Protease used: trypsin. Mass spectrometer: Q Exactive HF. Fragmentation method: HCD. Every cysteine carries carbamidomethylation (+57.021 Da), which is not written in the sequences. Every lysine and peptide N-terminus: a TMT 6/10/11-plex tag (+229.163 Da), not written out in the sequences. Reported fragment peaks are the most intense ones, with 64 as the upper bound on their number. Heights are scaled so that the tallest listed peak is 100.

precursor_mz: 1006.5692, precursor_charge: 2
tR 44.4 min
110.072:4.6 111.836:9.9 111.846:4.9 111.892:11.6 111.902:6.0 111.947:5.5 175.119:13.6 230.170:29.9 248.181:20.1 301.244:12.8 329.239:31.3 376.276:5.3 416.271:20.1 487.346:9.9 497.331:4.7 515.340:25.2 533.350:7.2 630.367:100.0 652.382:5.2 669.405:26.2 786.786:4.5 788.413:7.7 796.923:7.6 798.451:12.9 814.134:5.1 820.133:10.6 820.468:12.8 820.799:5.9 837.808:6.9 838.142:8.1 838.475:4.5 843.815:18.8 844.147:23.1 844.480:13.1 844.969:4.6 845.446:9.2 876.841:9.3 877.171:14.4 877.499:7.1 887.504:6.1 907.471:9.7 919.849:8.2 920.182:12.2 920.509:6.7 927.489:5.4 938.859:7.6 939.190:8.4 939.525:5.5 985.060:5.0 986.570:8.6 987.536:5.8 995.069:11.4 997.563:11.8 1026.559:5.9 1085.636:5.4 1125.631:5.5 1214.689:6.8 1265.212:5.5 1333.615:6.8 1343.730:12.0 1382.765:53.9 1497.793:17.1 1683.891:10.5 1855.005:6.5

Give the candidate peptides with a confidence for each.
  VSVN[Deamidated]GTVVVEEPVGQLR, probability 0.99

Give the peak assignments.
175.119: y1; 230.170: tag ion; 301.244: a1; 329.239: b1; 416.271: b2; 487.346: a3; 497.331: b3-H2O; 515.340: b3; 630.367: b4; 652.382: y6-NH3; 669.405: y6; 798.451: y7; 887.504: b7; 927.489: y8; 986.570: b8; 997.563: prec-H2O^2+; 1026.559: y9; 1085.636: b9; 1125.631: y10; 1214.689: b10; 1343.730: b11; 1382.765: y13; 1497.793: y14; 1683.891: y16

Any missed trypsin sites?
No.

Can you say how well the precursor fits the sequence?
Error +4.3 ppm vs. calculated m/z 1006.5649.

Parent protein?
Phosphoribosylformylglycinamidine synthase (Pfas, D4AB17), residues 991 to 1007.

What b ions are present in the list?
b1, b2, b3, b4, b7, b8, b9, b10 and b11.